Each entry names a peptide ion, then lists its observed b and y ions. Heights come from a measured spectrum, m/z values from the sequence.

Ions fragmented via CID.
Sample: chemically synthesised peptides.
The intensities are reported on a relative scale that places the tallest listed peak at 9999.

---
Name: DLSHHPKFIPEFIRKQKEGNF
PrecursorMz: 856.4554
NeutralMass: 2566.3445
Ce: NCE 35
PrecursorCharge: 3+
MZ: [280.13, 316.15, 337.15, 344.16, 408.21, 453.21, 466.19, 481.75, 538.29, 560.32, 586.81, 590.27, 594.29, 633.85, 651.34, 687.32, 698.37, 722.35, 724.87, 746.90, 781.41, 803.44, 815.42, 850.44, 859.46, 876.98, 923.51, 941.02, 962.48, 987.54, 989.55, 1006.54, 1051.59, 1058.08, 1075.57, 1116.11, 1119.63, 1126.61, 1144.62, 1172.62, 1201.64, 1226.67, 1266.70, 1301.66, 1395.74, 1448.73, 1492.79, 1561.82, 1605.87, 1717.92, 1752.94, 1881.04, 1978.09]
relInt: [24, 15, 31, 157, 121, 525, 80, 38, 206, 96, 49, 1529, 345, 682, 95, 128, 73, 154, 144, 1240, 220, 434, 405, 23, 102, 295, 514, 451, 58, 448, 9999, 276, 957, 2026, 622, 158, 128, 90, 181, 18, 24, 26, 150, 332, 59, 33, 945, 22, 76, 8, 108, 37, 12]
ann: ["y2", "b3", "y3", "b6 2+", "b7 2+", "b4", "y4", "b8 2+", "b9 2+", "y9 2+", "b10 2+", "b5", "y5", "y10 2+", "b11 2+", "b6", "y11 2+", "y6", "b12 2+", "y12 2+", "b13 2+", "y13 2+", "b7", "y7", "b14 2+", "y14 2+", "b15 2+", "y15 2+", "b8", "b16 2+", "y16 2+", "y8", "b17 2+", "y17 2+", "b9", "b18 2+", "y9", "y18 2+", "b19 2+", "b10", "b20 2+", "y20 2+", "y10", "b11", "y11", "b12", "y12", "b13", "y13", "b14", "y14", "y15", "y16"]

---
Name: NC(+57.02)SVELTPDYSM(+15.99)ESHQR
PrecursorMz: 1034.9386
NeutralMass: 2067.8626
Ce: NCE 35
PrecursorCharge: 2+
MZ: [303.18, 440.24, 461.18, 527.22, 527.27, 590.22, 633.26, 656.31, 683.79, 703.31, 740.33, 803.35, 804.36, 804.85, 854.39, 883.85, 890.38, 897.90, 901.41, 947.88, 977.92, 1016.44, 1053.44, 1168.47, 1179.50, 1265.52, 1266.53, 1366.57, 1413.57, 1479.65, 1542.61, 1608.70, 1629.64, 1707.76, 1766.70, 1794.80, 1894.76]
relInt: [57, 271, 227, 853, 853, 617, 294, 514, 32, 508, 354, 621, 1952, 1952, 484, 74, 917, 889, 298, 164, 3464, 6913, 2090, 201, 261, 9999, 5126, 3254, 52, 1053, 68, 1289, 276, 229, 50, 129, 445]
ann: ["y2", "y3", "b4", "y8 2+", "y4", "b5", "y10 2+", "y5", "y11 2+", "b6", "y12 2+", "y6", "b7", "y13 2+", "y14 2+", "b15 2+", "y7", "y15 2+", "b8", "b16 2+", "y16 2+", "b9", "y8", "y9", "b10", "y10", "b11", "y11", "b12", "y12", "b13", "y13", "b14", "y14", "b15", "y15", "b16"]

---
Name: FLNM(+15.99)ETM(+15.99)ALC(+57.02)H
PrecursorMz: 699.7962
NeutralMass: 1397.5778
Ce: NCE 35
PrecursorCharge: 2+
MZ: [261.16, 316.11, 324.14, 375.20, 429.19, 439.18, 500.23, 512.70, 522.24, 569.72, 626.26, 647.26, 651.28, 748.31, 752.33, 877.35, 899.36, 970.40, 1024.39, 1083.48, 1138.43, 1243.52, 1251.52]
relInt: [598, 1573, 17, 843, 1510, 37, 2328, 263, 835, 9999, 1601, 1844, 1188, 3642, 343, 3086, 593, 771, 2035, 1019, 2544, 552, 26]
ann: ["b2", "y2", "y5 2+", "b3", "y3", "y7 2+", "y4", "y8 2+", "b4", "y9 2+", "y10 2+", "y5", "b5", "y6", "b6", "y7", "b7", "b8", "y8", "b9", "y9", "b10", "y10"]

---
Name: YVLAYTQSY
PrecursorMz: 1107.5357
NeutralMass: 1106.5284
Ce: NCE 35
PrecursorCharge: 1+
MZ: [376.22, 397.17, 447.26, 498.22, 610.32, 661.28, 711.37, 732.32, 839.43, 845.40, 926.46, 944.47]
relInt: [590, 428, 1684, 1449, 5151, 2973, 4096, 2197, 8559, 3864, 9999, 209]
ann: ["b3", "y3", "b4", "y4", "b5", "y5", "b6", "y6", "b7", "y7", "b8", "y8"]

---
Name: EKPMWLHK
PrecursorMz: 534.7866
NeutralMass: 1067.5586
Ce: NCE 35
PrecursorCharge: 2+
MZ: [258.14, 284.17, 336.66, 355.20, 393.20, 397.26, 406.22, 461.73, 470.27, 486.24, 583.34, 672.32, 714.38, 785.40, 811.43, 922.46, 939.52]
relInt: [138, 188, 5, 37, 20, 698, 666, 327, 1217, 149, 368, 138, 218, 105, 9999, 700, 23]
ann: ["b2", "y2", "b5 2+", "b3", "b6 2+", "y3", "y6 2+", "b7 2+", "y7 2+", "b4", "y4", "b5", "y5", "b6", "y6", "b7", "y7"]

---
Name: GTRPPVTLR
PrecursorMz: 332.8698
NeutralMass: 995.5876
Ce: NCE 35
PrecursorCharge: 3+
MZ: [144.61, 158.09, 159.08, 175.12, 195.13, 255.15, 288.20, 304.68, 315.18, 341.72, 355.20, 389.25, 411.75, 412.23, 419.77, 470.29, 488.32, 509.28, 585.37, 608.35, 682.42, 709.40]
relInt: [85, 1949, 671, 1910, 1113, 2571, 2883, 9955, 1780, 978, 1830, 9999, 1369, 1228, 5312, 515, 534, 110, 194, 333, 3, 11]
ann: ["y2 2+", "b3 2+", "b2", "y1", "y3 2+", "b5 2+", "y2", "b6 2+", "b3", "y6 2+", "b7 2+", "y3", "b8 2+", "b4", "y7 2+", "y8 2+", "y4", "b5", "y5", "b6", "y6", "b7"]

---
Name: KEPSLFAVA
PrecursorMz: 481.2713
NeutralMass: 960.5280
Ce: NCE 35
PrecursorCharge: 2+
MZ: [189.12, 258.14, 260.16, 278.16, 351.69, 355.20, 387.21, 407.23, 436.75, 442.23, 520.31, 555.31, 607.34, 702.38, 704.40, 773.42, 833.44, 872.49]
relInt: [272, 60, 111, 1, 26, 17, 1297, 210, 9999, 37, 34, 203, 15, 313, 227, 1551, 2, 367]
ann: ["y2", "b2", "y3", "b5 2+", "b6 2+", "b3", "b7 2+", "y4", "b8 2+", "b4", "y5", "b5", "y6", "b6", "y7", "b7", "y8", "b8"]